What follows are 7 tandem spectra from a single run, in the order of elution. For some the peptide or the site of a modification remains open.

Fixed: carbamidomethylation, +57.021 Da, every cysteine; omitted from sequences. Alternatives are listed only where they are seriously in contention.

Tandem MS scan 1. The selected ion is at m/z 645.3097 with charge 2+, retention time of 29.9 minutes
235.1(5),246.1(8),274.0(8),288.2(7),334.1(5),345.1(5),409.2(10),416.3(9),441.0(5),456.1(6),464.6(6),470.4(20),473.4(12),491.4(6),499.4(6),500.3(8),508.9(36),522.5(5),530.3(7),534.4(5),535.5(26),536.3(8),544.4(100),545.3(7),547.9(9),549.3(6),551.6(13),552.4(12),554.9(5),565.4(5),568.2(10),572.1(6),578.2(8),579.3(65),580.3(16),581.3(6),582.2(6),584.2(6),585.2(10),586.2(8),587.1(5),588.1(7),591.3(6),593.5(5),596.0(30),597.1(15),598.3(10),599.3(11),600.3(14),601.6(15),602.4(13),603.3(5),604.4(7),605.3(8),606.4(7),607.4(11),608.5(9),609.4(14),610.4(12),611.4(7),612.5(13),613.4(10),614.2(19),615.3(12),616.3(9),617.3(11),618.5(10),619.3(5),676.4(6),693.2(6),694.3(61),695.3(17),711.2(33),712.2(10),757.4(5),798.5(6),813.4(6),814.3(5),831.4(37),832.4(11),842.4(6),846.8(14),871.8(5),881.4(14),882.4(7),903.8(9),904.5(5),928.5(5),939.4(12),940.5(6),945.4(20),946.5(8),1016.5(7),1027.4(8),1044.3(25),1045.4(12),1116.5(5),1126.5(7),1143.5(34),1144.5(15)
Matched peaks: 409.2 y(3) +YVK | 579.3 y(5) +GL | 694.3 y(6) +N(deam) | 831.4 y(7) +H | 416.3 y(7)^2+ | 945.4 y(8) +N | 473.4 y(8)^2+ | 1016.5 y(9) +A | 508.9 y(9)^2+ | 544.4 y(10)^2+ +A | 274.0 b(3) +SDA | 345.1 b(4) +A | 711.2 b(7) +NHN(deam) | 881.4 b(9) +GL | 1044.3 b(10) +Y | 1143.5 b(11) +V | 928.5 y(8)-NH3 | 578.2 b(6)-H2O | 693.2 b(7)-H2O | 1027.4 b(10)-NH3 | 1126.5 b(11)-NH3 | 568.2 a(6) | 580.3 y(5) M+1 | 695.3 y(6) M+1 | 712.2 b(7) M+1 | 832.4 y(7) M+1 | 882.4 b(9) M+1 | 946.5 y(8) M+1 | 1045.4 b(10) M+1 | 1144.5 b(11) M+1
Potential peptides:
* SDAANHN(deam)GLYVK	very strong
PTMs: deamidation on N7
Cleavages seen: 9 of 11
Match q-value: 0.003

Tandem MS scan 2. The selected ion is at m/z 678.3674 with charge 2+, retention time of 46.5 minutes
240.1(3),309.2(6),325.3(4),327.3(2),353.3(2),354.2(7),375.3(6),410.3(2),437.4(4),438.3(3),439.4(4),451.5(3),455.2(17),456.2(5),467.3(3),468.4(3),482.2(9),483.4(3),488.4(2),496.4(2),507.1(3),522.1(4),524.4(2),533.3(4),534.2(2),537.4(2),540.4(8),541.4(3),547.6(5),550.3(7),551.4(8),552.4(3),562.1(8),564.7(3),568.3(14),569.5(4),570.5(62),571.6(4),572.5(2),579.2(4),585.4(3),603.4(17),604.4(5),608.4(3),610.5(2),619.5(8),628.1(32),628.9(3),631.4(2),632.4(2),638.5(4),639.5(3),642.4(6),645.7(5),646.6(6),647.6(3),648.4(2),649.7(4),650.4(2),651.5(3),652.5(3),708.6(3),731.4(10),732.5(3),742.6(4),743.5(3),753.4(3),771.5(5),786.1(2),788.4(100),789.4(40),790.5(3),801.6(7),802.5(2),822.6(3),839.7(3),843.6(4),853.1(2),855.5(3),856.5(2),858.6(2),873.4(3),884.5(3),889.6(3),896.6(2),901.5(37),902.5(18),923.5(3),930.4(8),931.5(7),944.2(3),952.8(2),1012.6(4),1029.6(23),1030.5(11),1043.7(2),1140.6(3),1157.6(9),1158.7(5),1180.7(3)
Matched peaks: 375.3 y(3) +SLR | 488.4 y(4) +L | 603.4 y(5) +S(fo) | 731.4 y(6) +Q | 788.4 y(7) +G | 901.5 y(8) +I | 1029.6 y(9) +Q | 1157.6 y(10) +Q | 628.1 y(11)^2+ +P | 327.3 b(3) +TPQ | 455.2 b(4) +Q | 568.3 b(5) +I | 753.4 b(7) +GQ | 771.5 y(7)-NH3 | 884.5 y(8)-NH3 | 1012.6 y(9)-NH3 | 1140.6 y(10)-NH3 | 570.5 y(10)-H2O^2+ | 309.2 b(3)-H2O | 550.3 b(5)-H2O | 551.4 b(5)-NH3 | 608.4 b(6)-NH3 | 540.4 a(5) | 456.2 b(4) M+1 | 552.4 b(5)-NH3 M+1 | 569.5 b(5) M+1 | 604.4 y(5) M+1 | 732.5 y(6) M+1 | 789.4 y(7) M+1 | 902.5 y(8) M+1 | 1030.5 y(9) M+1 | 1158.7 y(10) M+1
Potential peptides:
* TPQQIGQS(fo)LSLR	strong
PTMs: formylation on S8
Cleavages seen: 9 of 11
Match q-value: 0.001

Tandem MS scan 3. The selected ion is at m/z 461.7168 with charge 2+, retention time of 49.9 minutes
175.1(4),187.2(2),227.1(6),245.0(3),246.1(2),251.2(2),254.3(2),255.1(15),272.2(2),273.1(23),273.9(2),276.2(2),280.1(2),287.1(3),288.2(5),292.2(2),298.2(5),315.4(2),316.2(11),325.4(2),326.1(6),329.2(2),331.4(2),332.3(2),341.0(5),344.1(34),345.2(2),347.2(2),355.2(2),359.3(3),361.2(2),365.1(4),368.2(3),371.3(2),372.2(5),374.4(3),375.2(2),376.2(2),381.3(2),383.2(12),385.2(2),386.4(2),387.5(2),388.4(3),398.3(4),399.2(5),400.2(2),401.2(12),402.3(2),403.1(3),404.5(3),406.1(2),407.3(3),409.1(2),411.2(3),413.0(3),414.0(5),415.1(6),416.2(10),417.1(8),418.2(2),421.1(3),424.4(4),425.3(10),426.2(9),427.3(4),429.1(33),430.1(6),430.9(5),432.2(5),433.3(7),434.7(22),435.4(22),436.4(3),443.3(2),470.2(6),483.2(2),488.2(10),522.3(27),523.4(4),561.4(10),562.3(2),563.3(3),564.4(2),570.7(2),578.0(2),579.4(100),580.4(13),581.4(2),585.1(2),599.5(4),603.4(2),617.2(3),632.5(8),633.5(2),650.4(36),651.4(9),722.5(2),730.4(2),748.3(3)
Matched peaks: 175.1 y(1) +R | 288.2 y(2) +L | 435.4 y(3) +F | 522.3 y(4) +S | 579.4 y(5) +G | 650.4 y(6) +A | 273.1 b(2) +(ac)-DD | 344.1 b(3) +A | 401.2 b(4) +G | 488.2 b(5) +S | 561.4 y(5)-H2O | 632.5 y(6)-H2O | 255.1 b(2)-H2O | 326.1 b(3)-H2O | 470.2 b(5)-H2O | 617.2 b(6)-H2O | 730.4 b(7)-H2O | 316.2 a(3) | 383.2 y(7)^2+ or b(4)-H2O | 402.3 b(4) M+1 | 436.4 y(3) M+1 | 523.4 y(4) M+1 | 580.4 y(5) M+1 | 633.5 y(6)-H2O M+1 | 651.4 y(6) M+1
Potential peptides:
* (ac)-DDAGSFLR	strong
PTMs: acetylation on the N-terminus
Cleavages seen: 6 of 7
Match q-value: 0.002

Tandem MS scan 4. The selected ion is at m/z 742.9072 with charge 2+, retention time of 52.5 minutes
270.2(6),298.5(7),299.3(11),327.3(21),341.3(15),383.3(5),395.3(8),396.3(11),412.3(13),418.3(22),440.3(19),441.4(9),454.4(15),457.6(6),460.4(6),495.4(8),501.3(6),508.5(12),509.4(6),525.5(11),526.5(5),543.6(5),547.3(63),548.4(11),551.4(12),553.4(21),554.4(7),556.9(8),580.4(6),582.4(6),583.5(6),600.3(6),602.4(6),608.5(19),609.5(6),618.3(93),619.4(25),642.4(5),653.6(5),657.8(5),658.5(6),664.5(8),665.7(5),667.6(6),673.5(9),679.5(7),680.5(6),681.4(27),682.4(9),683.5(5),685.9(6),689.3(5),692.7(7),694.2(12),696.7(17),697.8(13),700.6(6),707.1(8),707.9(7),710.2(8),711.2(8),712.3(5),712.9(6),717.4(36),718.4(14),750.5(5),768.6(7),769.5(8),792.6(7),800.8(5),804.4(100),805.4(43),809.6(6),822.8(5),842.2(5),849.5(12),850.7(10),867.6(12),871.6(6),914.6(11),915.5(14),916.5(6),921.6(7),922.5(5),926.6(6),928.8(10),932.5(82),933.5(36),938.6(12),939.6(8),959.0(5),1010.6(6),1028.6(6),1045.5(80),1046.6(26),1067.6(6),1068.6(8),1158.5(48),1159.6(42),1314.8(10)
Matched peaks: 418.3 y(3) +QS(fo)R | 547.3 y(4) +E | 618.3 y(5) +A | 717.4 y(6) +V | 804.4 y(7) +S | 932.5 y(8) +Q | 1045.5 y(9) +L | 1158.5 y(10) +I | 1314.8 y(12) +GV | 327.3 b(4) | 440.3 b(5) +I | 553.4 b(6) +L | 681.4 b(7) +Q | 768.6 b(8) +S | 867.6 b(9) +V | 938.6 b(10) +A | 1067.6 b(11) +E | 600.3 y(5)-H2O | 1028.6 y(9)-NH3 | 664.5 b(7)-NH3 | 750.5 b(8)-H2O | 849.5 b(9)-H2O | 921.6 b(10)-NH3 | 299.3 a(4) | 412.3 a(5) | 525.5 a(6) | 548.4 y(4) M+1 | 554.4 b(6) M+1 | 619.4 y(5) M+1 | 682.4 b(7) M+1 | 718.4 y(6) M+1 | 805.4 y(7) M+1 | 933.5 y(8) M+1 | 939.6 b(10) M+1 | 1046.6 y(9) M+1 | 1159.6 y(10) M+1
Potential peptides:
* AVGVILQSVAEQS(fo)R	strong
PTMs: formylation on S13
Cleavages seen: 9 of 13
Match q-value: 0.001

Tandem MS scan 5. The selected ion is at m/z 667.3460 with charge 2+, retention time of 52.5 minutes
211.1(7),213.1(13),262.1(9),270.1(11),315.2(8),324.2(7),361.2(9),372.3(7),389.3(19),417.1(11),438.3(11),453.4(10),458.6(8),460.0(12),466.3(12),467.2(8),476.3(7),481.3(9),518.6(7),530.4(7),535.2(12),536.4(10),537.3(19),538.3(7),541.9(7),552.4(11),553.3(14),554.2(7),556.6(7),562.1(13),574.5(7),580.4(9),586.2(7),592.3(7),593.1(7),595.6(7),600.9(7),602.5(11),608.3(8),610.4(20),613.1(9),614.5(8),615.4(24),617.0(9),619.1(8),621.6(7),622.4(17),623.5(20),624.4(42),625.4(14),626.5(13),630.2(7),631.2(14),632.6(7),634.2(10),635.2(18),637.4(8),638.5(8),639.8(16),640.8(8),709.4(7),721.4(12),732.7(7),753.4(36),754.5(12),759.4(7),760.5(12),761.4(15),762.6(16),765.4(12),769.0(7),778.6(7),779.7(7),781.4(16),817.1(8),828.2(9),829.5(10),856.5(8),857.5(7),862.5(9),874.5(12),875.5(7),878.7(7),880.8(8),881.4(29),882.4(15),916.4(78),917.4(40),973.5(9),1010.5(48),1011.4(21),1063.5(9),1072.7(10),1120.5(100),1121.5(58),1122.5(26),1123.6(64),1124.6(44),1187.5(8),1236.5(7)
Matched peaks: 438.3 y(4) | 537.3 y(5) +V | 624.4 y(6) +S | 753.4 y(7) +E | 916.4 y(8) +Y | 1063.5 y(9) +F | 1120.5 y(10) +G | 610.4 y(11)^2+ +V | 213.1 b(2) +LV | 270.1 b(3) +G | 417.1 b(4) +F | 580.4 b(5) +Y | 709.4 b(6) +E | 389.3 a(4) | 538.3 y(5) M+1 | 625.4 y(6) M+1 | 754.5 y(7) M+1 | 917.4 y(8) M+1 | 1121.5 y(10) M+1
Potential peptides:
* LVGFYESVYGAK isolated at M+1	very strong
PTMs: none
Cleavages seen: 8 of 11
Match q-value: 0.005

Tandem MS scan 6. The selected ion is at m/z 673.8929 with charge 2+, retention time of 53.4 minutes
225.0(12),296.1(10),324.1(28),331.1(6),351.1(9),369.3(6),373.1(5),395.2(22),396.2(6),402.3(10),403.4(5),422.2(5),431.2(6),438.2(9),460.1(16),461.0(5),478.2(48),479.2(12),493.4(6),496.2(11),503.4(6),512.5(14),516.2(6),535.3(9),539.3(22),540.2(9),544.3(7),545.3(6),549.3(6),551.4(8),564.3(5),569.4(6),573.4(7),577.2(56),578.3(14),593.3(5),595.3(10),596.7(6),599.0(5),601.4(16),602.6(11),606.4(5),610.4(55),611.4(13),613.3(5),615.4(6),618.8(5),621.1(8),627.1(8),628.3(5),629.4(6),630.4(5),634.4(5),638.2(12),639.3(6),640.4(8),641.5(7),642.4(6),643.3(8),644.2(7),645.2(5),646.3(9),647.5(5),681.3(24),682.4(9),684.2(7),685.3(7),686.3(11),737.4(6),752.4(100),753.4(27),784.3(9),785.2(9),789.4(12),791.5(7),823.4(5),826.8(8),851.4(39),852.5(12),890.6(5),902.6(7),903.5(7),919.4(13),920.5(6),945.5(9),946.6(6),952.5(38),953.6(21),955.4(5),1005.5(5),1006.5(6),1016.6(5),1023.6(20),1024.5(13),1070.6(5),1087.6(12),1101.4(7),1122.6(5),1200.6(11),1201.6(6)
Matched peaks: 331.1 y(3) +ALK | 402.3 y(4) +A | 539.3 y(5) +H | 610.4 y(6) +A | 681.3 y(7) +A | 752.4 y(8) +A | 851.4 y(9) +V | 952.5 y(10) +T | 1023.6 y(11) +A | 512.5 y(11)^2+ | 1122.6 y(12) +V | 225.0 b(2) +(fo)-VP | 324.1 b(3) +V | 395.2 b(4) +A | 496.2 b(5) +T | 595.3 b(6) +V | 737.4 b(8) +AA | 945.5 b(10) +AH | 1016.6 b(11) +A | 1087.6 b(12) +A | 1200.6 b(13) +L | 593.3 y(6)-NH3 | 1005.5 y(11)-H2O | 1006.5 y(11)-NH3 | 478.2 b(5)-H2O | 577.2 b(6)-H2O | 296.1 a(3) | 396.2 b(4) M+1 | 479.2 b(5)-H2O M+1 | 540.2 y(5) M+1 | 578.3 b(6)-H2O M+1 | 611.4 y(6) M+1 | 682.4 y(7) M+1 | 753.4 y(8) M+1 | 852.5 y(9) M+1 | 946.6 b(10) M+1 | 953.6 y(10) M+1 | 1024.5 y(11) M+1
Potential peptides:
* (fo)-VPVATVAAAHAALK	moderate

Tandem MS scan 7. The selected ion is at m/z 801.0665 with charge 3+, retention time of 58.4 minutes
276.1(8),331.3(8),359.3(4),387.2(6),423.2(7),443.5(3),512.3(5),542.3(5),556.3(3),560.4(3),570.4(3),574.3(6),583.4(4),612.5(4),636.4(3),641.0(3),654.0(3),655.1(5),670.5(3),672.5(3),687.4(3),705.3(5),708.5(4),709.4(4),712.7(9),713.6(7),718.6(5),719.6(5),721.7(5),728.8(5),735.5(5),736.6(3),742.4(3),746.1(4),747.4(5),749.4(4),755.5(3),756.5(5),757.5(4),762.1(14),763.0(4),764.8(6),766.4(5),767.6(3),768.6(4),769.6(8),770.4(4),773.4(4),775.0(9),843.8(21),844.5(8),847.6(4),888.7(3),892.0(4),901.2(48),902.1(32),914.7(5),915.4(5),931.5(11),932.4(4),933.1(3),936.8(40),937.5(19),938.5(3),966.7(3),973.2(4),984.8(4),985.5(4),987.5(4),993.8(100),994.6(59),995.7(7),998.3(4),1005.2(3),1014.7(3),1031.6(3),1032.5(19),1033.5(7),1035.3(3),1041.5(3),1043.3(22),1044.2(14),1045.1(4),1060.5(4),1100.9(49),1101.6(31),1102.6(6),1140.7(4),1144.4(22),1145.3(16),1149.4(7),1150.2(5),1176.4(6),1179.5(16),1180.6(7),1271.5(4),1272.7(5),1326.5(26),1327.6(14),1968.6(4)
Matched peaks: 276.1 y(2) +TR | 1060.5 y(9) | 612.5 y(10)^2+ +Y | 712.7 y(12)^2+ +EA | 762.1 y(13)^2+ +V | 843.8 y(14)^2+ +Y | 901.2 y(15)^2+ +D | 936.8 y(16)^2+ +A | 993.8 y(17)^2+ +N | 1043.3 y(18)^2+ +V | 1100.9 y(19)^2+ +D | 1144.4 y(20)^2+ +S
Potential peptides:
* LSDVNADYVEAYFKPLGNQTR isolated at M+1	moderate
* LSDVNADYVEAYFKPLGN(deam)QTR	very weak
Deamidation and a 13C precursor both add about 1 Da.

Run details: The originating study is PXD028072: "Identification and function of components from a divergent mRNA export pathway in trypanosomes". The material is from Trypanosoma cruzi Dm28c. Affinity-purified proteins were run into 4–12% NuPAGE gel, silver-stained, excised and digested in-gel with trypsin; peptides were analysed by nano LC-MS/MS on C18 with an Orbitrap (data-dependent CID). Sample conditions: strain: Dm28c; genotype: wild type. The proteins were cleaved with trypsin. Instrument = LTQ Orbitrap XL ETD. MS2 resolution: low (0.5 m/z tolerance).